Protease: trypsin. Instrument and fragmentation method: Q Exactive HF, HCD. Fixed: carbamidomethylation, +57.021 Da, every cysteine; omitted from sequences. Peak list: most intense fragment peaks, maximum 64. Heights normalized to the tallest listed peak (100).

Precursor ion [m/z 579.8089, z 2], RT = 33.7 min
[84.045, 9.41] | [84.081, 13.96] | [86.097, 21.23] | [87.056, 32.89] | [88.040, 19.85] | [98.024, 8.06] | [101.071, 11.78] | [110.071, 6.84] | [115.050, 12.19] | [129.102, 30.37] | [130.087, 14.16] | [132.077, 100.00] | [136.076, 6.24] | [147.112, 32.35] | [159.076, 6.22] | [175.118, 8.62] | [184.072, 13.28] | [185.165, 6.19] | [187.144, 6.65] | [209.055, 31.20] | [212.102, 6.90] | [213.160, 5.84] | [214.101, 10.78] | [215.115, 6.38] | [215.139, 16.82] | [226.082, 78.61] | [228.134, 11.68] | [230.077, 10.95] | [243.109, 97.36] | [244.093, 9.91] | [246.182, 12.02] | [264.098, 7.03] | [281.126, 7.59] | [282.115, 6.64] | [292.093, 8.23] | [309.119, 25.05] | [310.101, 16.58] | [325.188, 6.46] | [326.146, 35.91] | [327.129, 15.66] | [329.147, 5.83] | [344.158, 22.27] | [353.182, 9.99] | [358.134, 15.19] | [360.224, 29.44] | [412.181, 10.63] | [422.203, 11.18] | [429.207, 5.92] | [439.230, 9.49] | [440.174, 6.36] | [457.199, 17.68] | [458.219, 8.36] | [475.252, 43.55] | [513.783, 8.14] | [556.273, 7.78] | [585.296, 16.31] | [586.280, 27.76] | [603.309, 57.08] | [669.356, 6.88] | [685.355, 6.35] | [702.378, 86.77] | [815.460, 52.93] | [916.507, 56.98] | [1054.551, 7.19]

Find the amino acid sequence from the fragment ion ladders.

The precursor ion at m/z 579.8089 carries charge 2+, so its neutral mass is 1157.603 Da.

y ions in order from the C-terminus, measured from water plus a proton (19.018):
y1 147.112: +128.094 = K
y2 246.182: +99.070 = V
y3 360.224: +114.042 = N
y4 475.252: +115.028 = D
y5 603.309: +128.057 = Q
y6 702.378: +99.069 = V
y7 815.460: +113.082 = L/I
y8 916.507: +101.047 = T
From the last y ion to the whole peptide (MH+): 242.10 = a gap that fits N + Q (order open)

b series from the N-terminal end, starting value H+ (1.007):
b2 243.109: +242.102 = a gap that fits N + Q (order open)
b3 344.158: +101.049 = T

Result: (242.102 Da)TLVQDNVK, incomplete where a mass is shown. Read L as L or I.

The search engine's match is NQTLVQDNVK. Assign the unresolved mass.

242.102 = NQ (calculated 242.102)
The whole peptide comes to 1157.604 Da, against 1157.603 measured.

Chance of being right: 99%
Peak assignments:
243.109 b2
702.378 y6
226.082 b2-17
603.309 y5
916.507 y8
815.460 y7
475.252 y4
326.146 b3-18
87.056 a1
147.112 y1
129.102 y1-18
360.224 y3
586.280 y5-17
344.158 b3
86.097 immonium L/I
88.040 immonium D
215.139 internal TL
585.296 y5-18
327.129 b3-17
358.134 internal QDN
130.087 y1-17
84.081 immonium K-17
246.182 y2
101.071 immonium Q
228.134 internal VQ
230.077 internal DN
244.093 internal QD
439.230 b4-18
84.045 immonium Q-17
458.219 y4-17
513.783 y9-18^2+
187.144 internal TL-28
215.115 a2
685.355 y6-17
185.165 internal LV-28
213.160 internal LV
329.147 internal DNV